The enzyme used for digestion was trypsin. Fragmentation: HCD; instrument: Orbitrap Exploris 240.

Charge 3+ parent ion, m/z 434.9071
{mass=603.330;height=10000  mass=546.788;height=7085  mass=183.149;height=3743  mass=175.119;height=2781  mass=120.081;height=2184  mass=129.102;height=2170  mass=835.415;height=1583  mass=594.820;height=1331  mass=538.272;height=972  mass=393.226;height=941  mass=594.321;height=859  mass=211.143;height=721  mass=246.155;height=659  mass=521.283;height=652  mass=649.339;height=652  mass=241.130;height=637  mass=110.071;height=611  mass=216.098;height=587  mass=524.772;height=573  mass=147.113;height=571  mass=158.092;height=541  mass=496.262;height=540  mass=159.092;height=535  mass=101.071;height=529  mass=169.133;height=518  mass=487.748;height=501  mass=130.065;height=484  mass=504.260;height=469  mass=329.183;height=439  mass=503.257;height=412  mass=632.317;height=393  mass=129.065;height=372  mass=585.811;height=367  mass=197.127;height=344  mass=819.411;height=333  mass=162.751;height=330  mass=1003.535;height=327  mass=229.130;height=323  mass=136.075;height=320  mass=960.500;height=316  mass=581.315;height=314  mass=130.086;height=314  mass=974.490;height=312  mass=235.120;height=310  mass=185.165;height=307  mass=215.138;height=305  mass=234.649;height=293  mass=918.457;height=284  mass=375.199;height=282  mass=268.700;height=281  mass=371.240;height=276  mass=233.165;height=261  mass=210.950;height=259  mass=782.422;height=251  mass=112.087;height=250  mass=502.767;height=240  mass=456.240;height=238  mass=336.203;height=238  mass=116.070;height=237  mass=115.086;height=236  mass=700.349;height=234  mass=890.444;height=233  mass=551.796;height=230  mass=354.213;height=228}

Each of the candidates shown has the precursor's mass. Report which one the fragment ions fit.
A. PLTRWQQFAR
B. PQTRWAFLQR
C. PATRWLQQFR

Choose A, PLTRWQQFAR. b and y ions matched to peaks: 12 for A, 2 for B and 2 for C.

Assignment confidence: 99%
Interpreted peaks: 101.071: Q immonium; 112.087: R-NH3 immonium; 120.081: F immonium; 158.092: y1-NH3+; 159.092: W immonium; 175.119: y1+; 183.149: a2+; 197.127: int. LT-H2O; 211.143: b2+; 215.138: int. LT; 229.130: y2-NH3+; 234.649: b4++; 246.155: y2+; 371.240: int. LTR; 393.226: y3+; 487.748: y7-NH3++; 496.262: y7++; 504.260: y4-NH3+; 521.283: y4+; 538.272: y8-NH3++; 546.788: y8++; 594.321: y9-H2O++; 594.820: y9-NH3++; 603.330: y9++; 632.317: y5-NH3+; 649.339: y5+; 782.422: b6+; 835.415: y6+; 974.490: y7-NH3+